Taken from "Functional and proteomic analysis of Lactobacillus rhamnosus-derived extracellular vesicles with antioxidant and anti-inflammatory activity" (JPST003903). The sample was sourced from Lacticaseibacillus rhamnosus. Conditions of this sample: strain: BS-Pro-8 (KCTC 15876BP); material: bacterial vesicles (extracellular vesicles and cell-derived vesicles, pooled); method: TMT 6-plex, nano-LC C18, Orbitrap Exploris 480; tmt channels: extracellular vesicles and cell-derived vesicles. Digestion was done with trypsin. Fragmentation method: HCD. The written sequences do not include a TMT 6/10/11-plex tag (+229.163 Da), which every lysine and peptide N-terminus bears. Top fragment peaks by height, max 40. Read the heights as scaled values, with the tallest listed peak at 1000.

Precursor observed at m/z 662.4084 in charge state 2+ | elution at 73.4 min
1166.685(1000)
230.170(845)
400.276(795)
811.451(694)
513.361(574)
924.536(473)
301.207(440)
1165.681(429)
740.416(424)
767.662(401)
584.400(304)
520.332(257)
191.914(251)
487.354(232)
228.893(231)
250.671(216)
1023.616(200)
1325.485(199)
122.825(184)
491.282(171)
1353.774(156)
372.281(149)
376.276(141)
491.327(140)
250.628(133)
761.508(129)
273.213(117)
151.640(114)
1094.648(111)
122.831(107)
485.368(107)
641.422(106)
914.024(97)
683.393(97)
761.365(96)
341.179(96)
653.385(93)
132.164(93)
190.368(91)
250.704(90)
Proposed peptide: AVIAGYGSK
Assignment confidence: very high
Precursor mass error: +4.4 ppm
Share of listed intensity explained: 52%
Bond coverage: 7 of 8
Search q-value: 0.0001
Protein match: DNA mismatch repair protein MutL (mutL, A0AAP8LVP6)
Residues: 266-274
Measured neutral mass: 1322.802 Da
Annotated peaks:
whole tag	230.170
a1	273.213
b1	301.207
a2	372.281
y1	376.276
b2	400.276
a3	485.368
b3	513.361
y3	520.332
b4	584.400
b5	641.422
y4	683.393
y5	740.416
y6	811.451
y7	924.536